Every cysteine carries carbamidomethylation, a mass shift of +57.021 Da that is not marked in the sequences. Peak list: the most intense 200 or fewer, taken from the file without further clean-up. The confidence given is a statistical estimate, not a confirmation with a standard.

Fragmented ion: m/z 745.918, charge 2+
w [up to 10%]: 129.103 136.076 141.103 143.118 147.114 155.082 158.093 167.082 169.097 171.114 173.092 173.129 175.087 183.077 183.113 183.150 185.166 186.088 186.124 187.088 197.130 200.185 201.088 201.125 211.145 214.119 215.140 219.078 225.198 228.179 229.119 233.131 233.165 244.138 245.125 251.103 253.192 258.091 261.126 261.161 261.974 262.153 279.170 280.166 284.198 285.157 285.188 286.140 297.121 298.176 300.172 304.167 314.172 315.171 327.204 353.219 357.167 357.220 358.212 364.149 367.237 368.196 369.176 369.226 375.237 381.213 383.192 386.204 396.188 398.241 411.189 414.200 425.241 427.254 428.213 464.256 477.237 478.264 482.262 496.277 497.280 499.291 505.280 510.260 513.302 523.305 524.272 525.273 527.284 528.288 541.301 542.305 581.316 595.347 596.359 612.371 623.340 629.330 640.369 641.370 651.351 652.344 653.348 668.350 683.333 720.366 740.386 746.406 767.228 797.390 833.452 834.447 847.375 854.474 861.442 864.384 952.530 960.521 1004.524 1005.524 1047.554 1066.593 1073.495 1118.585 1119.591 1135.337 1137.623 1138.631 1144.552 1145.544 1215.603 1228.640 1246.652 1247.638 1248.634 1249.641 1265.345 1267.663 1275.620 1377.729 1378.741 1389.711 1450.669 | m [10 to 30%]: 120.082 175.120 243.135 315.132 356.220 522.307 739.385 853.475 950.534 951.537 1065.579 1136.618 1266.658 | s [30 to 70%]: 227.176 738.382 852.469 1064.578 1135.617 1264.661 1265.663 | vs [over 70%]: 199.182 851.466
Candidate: ILEANVISEFLSR
Conf.: 99%
Other possibilities: -
Calculated monoisotopic mass: 1489.8140 Da
Share of listed intensity explained: 83%
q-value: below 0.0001
Order taken from the database: none
Ion assignments:
imm(F)	120.082
y1-NH3+	158.093
EA-CO internal	173.092
IS-CO internal	173.129
y1+	175.120
EA-H2O internal	183.077
IS-H2O internal	183.113
AN internal	186.088
NV-CO internal	186.124
a2+	199.182
a2+ isotope	200.185
EA internal	201.088
IS internal	201.125
NV internal	214.119
LE-CO internal	215.140
b2+	227.176
b2+ isotope	228.179
FL-CO internal	233.165
LE internal	243.135
LE internal isotope	244.138
y2-NH3+	245.125
FL internal	261.161
y2+	262.153
ANV internal	285.157
EAN-H2O internal	297.121
LEA internal	314.172
EAN internal	315.132
NVI internal	327.204
b3+	356.220
b3+ isotope	357.220
y3-NH3+	358.212
y3+	375.237
ANVI internal	398.241
EANV internal	414.200
b4+	427.254
LEAN internal	428.213
ISEF internal	477.237
y4-NH3+	505.280
a5+	513.302
y4+	522.307
b5-NH3+	524.272
b5-NH3+ isotope	525.273
b5+	541.301
b5+ isotope	542.305
a6+	612.371
b6-NH3+	623.340
b6+	640.369
b6+ isotope	641.370
y5+	651.351
y6-H2O+	720.366
y6+	738.382
y6+ isotope	739.385
y6+ 2nd isotope	740.386
y7-H2O+	833.452
y7+	851.466
y7+ isotope	852.469
y7+ 2nd isotope	853.475
y7+ 3rd isotope	854.474
y8+	950.534
y8+ isotope	951.537
y9-NH3+	1047.554
y9+	1064.578
y9+ isotope	1065.579
y10-NH3+	1118.585
y10-NH3+ isotope	1119.591
y10+	1135.617
y10+ isotope	1136.618
y10+ 2nd isotope	1137.623
y10+ 3rd isotope	1138.631
y11-H2O+	1246.652
y11-NH3+	1247.638
y11-NH3+ isotope	1248.634
y11-NH3+ 2nd isotope	1249.641
y11+	1264.661
y11+ isotope	1265.663
y11+ 2nd isotope	1266.658
y11+ 3rd isotope	1267.663

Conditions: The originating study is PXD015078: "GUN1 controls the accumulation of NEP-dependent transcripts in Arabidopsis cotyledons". Sample origin: Arabidopsis thaliana. Experimental condition: strain: Col-0; genotype: wild type; material: seedlings (cotyledons); treatment: none (no lincomycin); time: 6 days after sowing; extract: soluble protein fraction. Digestion of the proteins employed trypsin. MS used: Q Exactive.